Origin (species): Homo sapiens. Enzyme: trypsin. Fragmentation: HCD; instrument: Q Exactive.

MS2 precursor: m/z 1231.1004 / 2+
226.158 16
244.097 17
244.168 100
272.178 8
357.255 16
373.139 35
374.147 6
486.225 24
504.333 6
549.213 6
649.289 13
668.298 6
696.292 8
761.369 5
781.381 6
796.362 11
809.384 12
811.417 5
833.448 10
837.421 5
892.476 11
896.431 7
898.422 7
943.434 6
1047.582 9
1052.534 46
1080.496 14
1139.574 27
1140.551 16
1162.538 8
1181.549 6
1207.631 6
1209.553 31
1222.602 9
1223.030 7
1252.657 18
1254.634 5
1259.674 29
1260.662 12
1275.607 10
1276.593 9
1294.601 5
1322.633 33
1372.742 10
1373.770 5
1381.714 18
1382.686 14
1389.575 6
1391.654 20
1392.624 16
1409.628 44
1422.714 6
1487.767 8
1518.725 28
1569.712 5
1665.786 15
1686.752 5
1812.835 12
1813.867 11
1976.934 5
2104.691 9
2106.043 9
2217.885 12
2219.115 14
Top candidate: DQELYFFHELSPGSC(+57.02)FFLPK
Assignment confidence: secure, 99%
Calculated monoisotopic mass: 2460.1460 Da; Mass error: +16.3 ppm; Matched intensity: 53%; Bond coverage: 14 of 19; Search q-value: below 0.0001; From protein: Threonine--tRNA ligase 1, cytoplasmic (TARS1, P26639); Protein positions: 329-348; Taxon: Homo sapiens; Measured neutral mass: 2460.186 Da
Fragment ions: {"244.168": "y2 +PK", "357.255": "y3 +L", "504.333": "y4 +F", "811.417": "y6 +C(+57.02)F", "1052.534": "y9 +PGS", "1139.574": "y10 +S", "1252.657": "y11 +L", "1381.714": "y12 +E", "244.097": "b2 +DQ", "373.139": "b3 +E", "486.225": "b4 +L", "649.289": "b5 +Y", "796.362": "b6 +F", "943.434": "b7 +F", "1080.496": "b8 +H", "1209.553": "b9 +E", "1322.633": "b10 +L", "226.158": "y2-H2O", "1391.654": "b11-H2O", "1392.624": "b11-NH3", "1222.602": "p-NH3++", "696.292": "int(PGSC(+57.02)FF)"}